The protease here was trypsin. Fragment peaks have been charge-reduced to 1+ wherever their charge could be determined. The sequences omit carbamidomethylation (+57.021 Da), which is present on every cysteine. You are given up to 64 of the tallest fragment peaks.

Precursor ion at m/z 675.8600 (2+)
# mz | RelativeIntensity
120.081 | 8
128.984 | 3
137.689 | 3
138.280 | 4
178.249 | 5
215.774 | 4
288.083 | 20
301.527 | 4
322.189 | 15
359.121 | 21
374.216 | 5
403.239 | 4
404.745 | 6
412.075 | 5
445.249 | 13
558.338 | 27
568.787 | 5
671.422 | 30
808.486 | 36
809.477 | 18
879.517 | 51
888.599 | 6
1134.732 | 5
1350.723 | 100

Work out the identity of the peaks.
{"y4": 374.22, "y5 +A": 445.25, "y6 +L": 558.34, "y7 +L": 671.42, "y8 +H": 808.49, "y8++": 404.75, "y9 +A": 879.52, "b3 +DGD": 288.08, "b4 +A": 359.12, "precursor": 1350.72, "int(LAH)": 322.19}

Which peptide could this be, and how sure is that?
DGDALAHLLAAAGR
Probability: 0.99

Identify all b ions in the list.
b3 and b4.